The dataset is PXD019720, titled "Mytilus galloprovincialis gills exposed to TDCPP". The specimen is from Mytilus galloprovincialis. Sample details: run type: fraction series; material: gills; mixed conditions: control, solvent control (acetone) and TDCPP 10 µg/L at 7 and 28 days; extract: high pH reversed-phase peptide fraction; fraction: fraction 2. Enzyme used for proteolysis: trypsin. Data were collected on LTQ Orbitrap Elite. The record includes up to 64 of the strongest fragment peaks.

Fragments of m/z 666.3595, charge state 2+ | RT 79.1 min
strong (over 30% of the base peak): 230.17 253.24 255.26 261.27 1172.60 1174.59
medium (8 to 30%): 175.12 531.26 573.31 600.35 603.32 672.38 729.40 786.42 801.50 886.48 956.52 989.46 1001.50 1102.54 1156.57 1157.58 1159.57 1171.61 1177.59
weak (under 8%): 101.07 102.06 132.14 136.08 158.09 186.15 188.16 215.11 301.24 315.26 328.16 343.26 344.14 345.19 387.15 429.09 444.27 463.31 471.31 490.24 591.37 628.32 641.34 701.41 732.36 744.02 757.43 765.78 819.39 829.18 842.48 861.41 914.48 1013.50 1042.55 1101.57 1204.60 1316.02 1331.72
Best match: (tmt)-LQEELNSGGR
Estimated probability: 99%
PTMs: a TMT 6/10/11-plex tag on the N-terminus
Elemental formula: C52[13C]4H95N16[15N]O20
Bond coverage: 7 of 9
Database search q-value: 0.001
From protein: Upstream activation factor subunit UAF30 (MGAL_10B078245, A0A8B6DH22)
Residues: 129-138
Residues whose order the peaks leave open: S7-G9
Assignments: 101.07 [Q immonium] | 102.06 [E immonium] | 158.09 [y1-NH3] | 175.12 [y1] | 215.11 [y2-NH3] | 230.17 [whole tag] | 315.26 [a1] | 343.26 [b1] | 471.31 [b2] | 490.24 [y5] | 600.35 [b3] | 603.32 [y6] | 701.41 [a4] | 729.40 [b4] | 732.36 [y7] | 842.48 [b5] | 861.41 [y8] | 956.52 [b6] | 989.46 [y9] | 1331.72 [precursor]